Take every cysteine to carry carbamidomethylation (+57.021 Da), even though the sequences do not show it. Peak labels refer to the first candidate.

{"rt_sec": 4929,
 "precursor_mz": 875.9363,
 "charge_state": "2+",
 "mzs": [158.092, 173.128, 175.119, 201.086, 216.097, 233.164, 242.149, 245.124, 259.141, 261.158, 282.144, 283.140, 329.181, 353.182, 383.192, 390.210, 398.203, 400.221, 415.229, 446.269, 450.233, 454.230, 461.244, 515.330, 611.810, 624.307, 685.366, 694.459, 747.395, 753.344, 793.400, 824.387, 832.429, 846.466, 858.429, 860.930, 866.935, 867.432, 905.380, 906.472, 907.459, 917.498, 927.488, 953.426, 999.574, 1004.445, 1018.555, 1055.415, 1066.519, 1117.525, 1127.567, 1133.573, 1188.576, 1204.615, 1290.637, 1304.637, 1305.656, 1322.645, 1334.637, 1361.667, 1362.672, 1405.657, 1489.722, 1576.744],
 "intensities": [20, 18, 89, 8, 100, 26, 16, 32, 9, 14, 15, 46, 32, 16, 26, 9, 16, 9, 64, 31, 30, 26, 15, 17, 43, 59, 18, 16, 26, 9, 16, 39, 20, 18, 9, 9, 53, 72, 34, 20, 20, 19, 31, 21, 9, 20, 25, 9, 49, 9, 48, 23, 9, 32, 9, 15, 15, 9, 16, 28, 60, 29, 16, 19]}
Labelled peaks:
y1-NH3	158.092
y1	175.119
int(AE)	201.086
b2	216.097
y2-NH3	245.124
b3	329.181
b4-NH3	383.192
y4	390.210
b4	400.221
y5	461.244
y11^2	611.810
y6	624.307
b6	685.366
y7	753.344
y8	824.387
y15^2	832.429
parent-H2O^2	866.935
parent-NH3^2	867.432
b8	927.488
y9	953.426
y10	1066.519
b10	1127.567
y11-H2O	1204.615
b11	1290.637
y12-NH3	1334.637
b12	1361.667
y13-NH3	1405.657
b14	1489.722
b15	1576.744
Likeliest peptide: SQIAERLEAEYAGASR
How sure: 99%
Close rivals: none found
Modifications: none; Chemical formula: C73H119N23O27; Precursor mass error: -3.7 ppm; Intensity explained: 56%; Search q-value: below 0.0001; Protein match: Trigger factor (tig, Q5LR43); Taxon: Ruegeria pomeroyi; Observed mass: 1749.858 Da; Order taken from the database: G13-A14
Likely interfering peptide: QLQSPPSPAPGQYSALVSNCEPNGK/3 at m/z 876.09, with b2 242.149, y4 415.229, y8 905.380, b9 906.472, y9 1004.445, y10 1117.525

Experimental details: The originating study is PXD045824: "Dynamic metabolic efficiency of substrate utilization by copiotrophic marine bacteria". The study covers Alteromonas macleodii and Ruegeria pomeroyi DSS-3. Experimental condition: strain: DSS-3; material: cells; medium: acetate. Proteolysis was carried out with trypsin. Data were collected on Orbitrap Fusion.